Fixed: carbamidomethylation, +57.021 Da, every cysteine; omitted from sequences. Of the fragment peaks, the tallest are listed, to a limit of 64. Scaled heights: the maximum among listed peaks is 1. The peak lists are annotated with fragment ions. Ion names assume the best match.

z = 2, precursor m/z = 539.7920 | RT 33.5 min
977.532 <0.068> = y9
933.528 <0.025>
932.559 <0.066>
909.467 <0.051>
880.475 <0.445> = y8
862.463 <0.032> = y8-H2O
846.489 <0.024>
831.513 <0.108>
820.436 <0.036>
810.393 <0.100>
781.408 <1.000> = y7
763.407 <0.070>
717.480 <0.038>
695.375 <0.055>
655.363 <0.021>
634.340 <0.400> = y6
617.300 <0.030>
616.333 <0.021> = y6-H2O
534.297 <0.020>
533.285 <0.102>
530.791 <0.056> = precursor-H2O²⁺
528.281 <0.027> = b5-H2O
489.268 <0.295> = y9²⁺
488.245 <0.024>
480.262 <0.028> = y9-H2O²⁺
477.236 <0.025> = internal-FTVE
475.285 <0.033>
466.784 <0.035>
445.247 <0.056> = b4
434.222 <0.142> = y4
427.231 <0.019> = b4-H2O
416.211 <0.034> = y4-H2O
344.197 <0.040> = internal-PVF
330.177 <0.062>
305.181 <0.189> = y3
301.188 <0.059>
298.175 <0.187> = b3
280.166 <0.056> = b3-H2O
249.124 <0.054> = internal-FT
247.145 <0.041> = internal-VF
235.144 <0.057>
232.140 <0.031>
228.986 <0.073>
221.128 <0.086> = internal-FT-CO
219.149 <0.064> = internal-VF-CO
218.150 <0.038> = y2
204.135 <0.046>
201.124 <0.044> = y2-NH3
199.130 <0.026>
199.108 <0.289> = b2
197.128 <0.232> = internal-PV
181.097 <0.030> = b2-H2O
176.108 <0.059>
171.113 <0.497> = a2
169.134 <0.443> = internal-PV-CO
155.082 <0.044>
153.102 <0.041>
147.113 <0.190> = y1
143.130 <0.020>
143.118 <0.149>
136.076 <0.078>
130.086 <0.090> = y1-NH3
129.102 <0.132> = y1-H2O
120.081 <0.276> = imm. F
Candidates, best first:
#1 TPVFTVESAK, 99%
Calculated mass: 1077.5706 Da; Explained intensity: 78%; Backbone bonds with an ion: 8 of 9; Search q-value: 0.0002; Precursor neutral mass: 1077.569 Da; Residues the ladder does not order: T5-V6

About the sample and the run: The sample: organism: Metallosphaera javensis; material: whole cells; treatment: none (host monoculture). The peptides result from digestion with trypsin. MS/MS on Orbitrap Exploris 480, fragmentation by HCD.